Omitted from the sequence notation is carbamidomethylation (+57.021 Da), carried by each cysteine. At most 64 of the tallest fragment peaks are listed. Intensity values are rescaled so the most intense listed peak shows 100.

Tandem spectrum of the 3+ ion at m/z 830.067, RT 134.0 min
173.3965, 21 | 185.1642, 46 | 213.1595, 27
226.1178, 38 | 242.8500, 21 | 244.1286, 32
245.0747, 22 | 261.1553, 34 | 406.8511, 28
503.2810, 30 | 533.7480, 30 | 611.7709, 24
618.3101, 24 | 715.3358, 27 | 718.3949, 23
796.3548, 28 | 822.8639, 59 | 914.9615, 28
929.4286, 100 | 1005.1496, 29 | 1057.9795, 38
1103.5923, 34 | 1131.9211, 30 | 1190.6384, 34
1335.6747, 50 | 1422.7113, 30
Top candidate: TRDVQDDVHSSFEQLLDELNK, probability 90%
Share of listed intensity explained: 56%
Bond coverage: 9 of 20
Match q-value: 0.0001
From protein: Serpin B6 (LOC115569725, A0A671Z2S5)
Residues: 99-119
Species: Sparus aurata
Neutral mass: 2487.179 Da
Stretches of unproven order: T1-D6, D7-V8, S11-Q14, N20-K21
Interpreted peaks:
261.1553 → y2
503.2810 → y4
618.3101 → y5
1335.6747 → y11
1422.7113 → y12
715.3358 → b6
929.4286 → b8
533.7480 → b9(2+)
822.8639 → b14(2+)
1057.9795 → b18(2+)
244.1286 → y2-17
611.7709 → b11-18(2+)
245.0747 → int. DE

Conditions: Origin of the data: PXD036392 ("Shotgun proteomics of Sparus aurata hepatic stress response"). The sample is from Sparus aurata. Sample details: material: liver; trial: overcrowding; time: 54 days. The proteins underwent trypsin digestion. The measurements were made on Q Exactive.